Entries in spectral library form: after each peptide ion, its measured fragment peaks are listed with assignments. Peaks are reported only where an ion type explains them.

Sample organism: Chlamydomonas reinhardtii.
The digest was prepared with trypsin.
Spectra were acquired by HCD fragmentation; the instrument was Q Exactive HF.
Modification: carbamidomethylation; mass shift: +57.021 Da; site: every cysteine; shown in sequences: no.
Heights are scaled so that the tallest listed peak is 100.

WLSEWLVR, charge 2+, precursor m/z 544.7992
102.06; 2 "immonium E" / 158.09; 4 "y1-NH3" / 159.09; 79 "immonium W" / 175.12; 30 "y1" / 185.17; 2 "int(LV-CO)"
189.09; 2 "int(SE-CO)" / 201.12; 3 "int(LS)" / 213.16; 2 "int(LV)" / 217.08; 3 "int(SE)" / 257.16; 5 "y2-NH3"
272.18; 65 "a2" / 274.19; 9 "y2" / 300.17; 10 "b2" / 370.24; 4 "y3-NH3" / 385.15; 2 "int(SEW-H2O)"
387.20; 2 "b3" / 387.27; 11 "y3" / 403.16; 11 "int(SEW)" / 488.25; 2 "a4" / 516.24; 5 "b4"
556.33; 2 "y4-NH3" / 573.35; 27 "y4" / 702.39; 11 "y5" / 771.42; 2 "y6-H2O" / 789.42; 100 "y6"
884.50; 3 "y7-H2O" / 902.51; 34 "y7"
How sure: 99%

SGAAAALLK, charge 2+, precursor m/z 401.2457
117.07; 42 "a2" / 129.10; 22 "y1-H2O" / 130.09; 10 "y1-NH3" / 145.06; 100 "b2" / 147.11; 23 "y1"
198.09; 6 "b3-H2O" / 214.12; 24 "int(AAA)" / 216.10; 42 "b3" / 256.17; 21 "int(AAL)" / 260.20; 30 "y2"
285.15; 13 "int(AAAA)" / 327.20; 23 "int(AAAL)" / 369.25; 5 "int(AALL)" / 373.28; 17 "y3" / 444.32; 16 "y4"
515.35; 38 "y5" / 586.39; 42 "y6" / 657.43; 16 "y7" / 714.45; 14 "y8"
How sure: 99%

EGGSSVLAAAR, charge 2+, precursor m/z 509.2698
102.06; 10 "a1" / 115.09; 7 "int(AA-CO)" / 117.07; 15 "int(GS-CO)" / 143.08; 9 "int(AA)" / 145.06; 5 "int(GS)"
158.09; 6 "y1-NH3" / 159.11; 9 "int(SV-CO)" / 169.06; 23 "b2-H2O" / 175.12; 33 "y1" / 187.07; 6 "b2"
187.11; 6 "int(SV)" / 226.08; 5 "b3-H2O" / 229.13; 9 "y2-NH3" / 246.16; 12 "y2" / 300.17; 7 "y3-NH3"
313.11; 20 "b4-H2O" / 317.19; 26 "y3" / 388.23; 61 "y4" / 501.32; 100 "y5" / 600.38; 30 "y6"
687.41; 29 "y7" / 831.47; 10 "y9" / 888.49; 6 "y10"
How sure: 99%

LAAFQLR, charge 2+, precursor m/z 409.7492
120.08; 43 "immonium F" / 157.13; 79 "a2" / 175.12; 46 "y1" / 185.13; 50 "b2" / 270.19; 25 "y2-H2O"
288.20; 12 "y2" / 563.33; 23 "y4" / 634.37; 100 "y5" / 705.40; 56 "y6"
How sure: 98%

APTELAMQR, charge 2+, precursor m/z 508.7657
104.05; 16 "immonium M" / 112.09; 30 "immonium R-NH3" / 141.10; 70 "a2" / 157.11; 38 "y1-H2O" / 158.09; 15 "y1-NH3"
169.10; 48 "b2" / 175.12; 61 "y1" / 252.14; 9 "b3-H2O" / 286.15; 11 "y2-NH3" / 310.14; 12 "int(PTE-H2O)"
328.15; 15 "int(PTE)" / 399.19; 12 "b4" / 434.22; 20 "y3" / 473.25; 31 "y8(2+)" / 505.26; 60 "y4"
618.34; 65 "y5" / 747.38; 60 "y6" / 848.43; 100 "y7"
How sure: 99%